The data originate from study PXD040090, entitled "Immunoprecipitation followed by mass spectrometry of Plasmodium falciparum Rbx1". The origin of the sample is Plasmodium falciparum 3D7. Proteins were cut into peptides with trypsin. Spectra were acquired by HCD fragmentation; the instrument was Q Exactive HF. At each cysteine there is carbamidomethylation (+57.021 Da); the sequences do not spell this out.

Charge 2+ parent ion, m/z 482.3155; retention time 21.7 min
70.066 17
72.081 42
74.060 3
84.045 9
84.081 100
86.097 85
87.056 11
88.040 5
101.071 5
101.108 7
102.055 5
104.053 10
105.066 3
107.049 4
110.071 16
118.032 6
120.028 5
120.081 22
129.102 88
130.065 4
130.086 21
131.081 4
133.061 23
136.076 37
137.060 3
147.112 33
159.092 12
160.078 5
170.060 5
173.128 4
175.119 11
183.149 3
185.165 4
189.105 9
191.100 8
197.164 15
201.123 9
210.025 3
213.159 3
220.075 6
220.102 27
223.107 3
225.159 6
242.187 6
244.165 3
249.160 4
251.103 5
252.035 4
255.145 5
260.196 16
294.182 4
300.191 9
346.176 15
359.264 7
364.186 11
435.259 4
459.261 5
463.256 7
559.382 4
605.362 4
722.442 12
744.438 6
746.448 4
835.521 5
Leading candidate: KIYSIVLK
Probability correct: 0.99
Modified residues: none
Molecular formula: C47H82N10O11
Monoisotopic mass: 962.6165 Da
Bond coverage: 6 of 7
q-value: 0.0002
Observed mass: 962.616 Da
Ions assigned:
| m/z | ion |
|---|---|
| 84.081 | imm(K-17) |
| 129.102 | y1-18 |
| 86.097 | imm(L/I) |
| 72.081 | imm(V) |
| 136.076 | imm(Y) |
| 147.112 | y1 |
| 130.086 | y1-17 |
| 260.196 | y2 |
| 346.176 | int. IYS-18 |
| 722.442 | y6 |
| 364.186 | int. IYS |
| 300.191 | int. SIV |
| 463.256 | int. YSIV |
| 359.264 | y3 |
| 101.108 | a1 |
| 225.159 | b2-17 |
| 242.187 | b2 |
| 835.521 | y7 |
| 559.382 | y5 |
| 605.362 | b5 |
| 294.182 | b5-18^2+ |